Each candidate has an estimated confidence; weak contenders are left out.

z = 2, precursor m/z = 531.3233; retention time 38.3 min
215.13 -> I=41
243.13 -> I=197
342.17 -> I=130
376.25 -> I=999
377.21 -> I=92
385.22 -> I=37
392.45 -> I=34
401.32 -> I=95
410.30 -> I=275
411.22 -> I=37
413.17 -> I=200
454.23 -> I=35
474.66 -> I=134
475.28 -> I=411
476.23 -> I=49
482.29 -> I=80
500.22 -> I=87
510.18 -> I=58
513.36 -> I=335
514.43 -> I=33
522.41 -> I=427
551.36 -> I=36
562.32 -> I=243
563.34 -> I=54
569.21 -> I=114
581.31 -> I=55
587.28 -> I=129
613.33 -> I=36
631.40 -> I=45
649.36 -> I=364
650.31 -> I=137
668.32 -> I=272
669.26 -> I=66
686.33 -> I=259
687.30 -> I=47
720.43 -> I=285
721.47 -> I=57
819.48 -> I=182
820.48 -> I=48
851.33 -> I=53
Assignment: IEVASSVK(tmt)
Estimated confidence: 99%
Molecular formula: C44[13C]4H85N10[15N]O15; Calculated monoisotopic mass: 1060.6331 Da; Bonds covered: 7 of 7; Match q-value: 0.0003; Protein match: Sarcoplasmic/endoplasmic reticulum calcium ATPase 2 (ATP2A2, P16615); Position in protein: 604-611; Protein's organism: Homo sapiens; Neutral mass: 1060.632 Da; Stretches of unproven order: none
Ions assigned: y1 at 376.25 | prec-H2O^2 at 522.41 | y2 at 475.28 | y4 at 649.36 | y5 at 720.43 | y6^2 at 410.30 | b7-H2O at 668.32 | b7 at 686.33 | y3 at 562.32 | b4 at 413.17 | b2 at 243.13 | y6 at 819.48 | y4 isotope at 650.31 | y7^2 at 474.66 | b3 at 342.17 | b6 at 587.28 | b6-H2O at 569.21 | y6-H2O^2 at 401.32 | y1 isotope at 377.21 | b5 at 500.22 | b5-H2O at 482.29 | b7-H2O isotope at 669.26 | y5 isotope at 721.47 | y3 isotope at 563.34 | y2 isotope at 476.23 | y6 isotope at 820.48 | b7 isotope at 687.30 | y4-H2O at 631.40 | a2 at 215.13 | a4 at 385.22

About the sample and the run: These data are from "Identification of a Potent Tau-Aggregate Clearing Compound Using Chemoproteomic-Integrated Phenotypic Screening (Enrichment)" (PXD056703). Source organism: Homo sapiens. Conditions of this sample: strain: SH-SY5Y; material: cell lysate; extract: streptavidin enrichment of probe-labelled proteins. Peptides were generated by digestion with trypsin. Spectra were acquired by CID fragmentation; the instrument was Orbitrap Fusion Lumos. The fragment scans are low resolution (about ±0.5 m/z).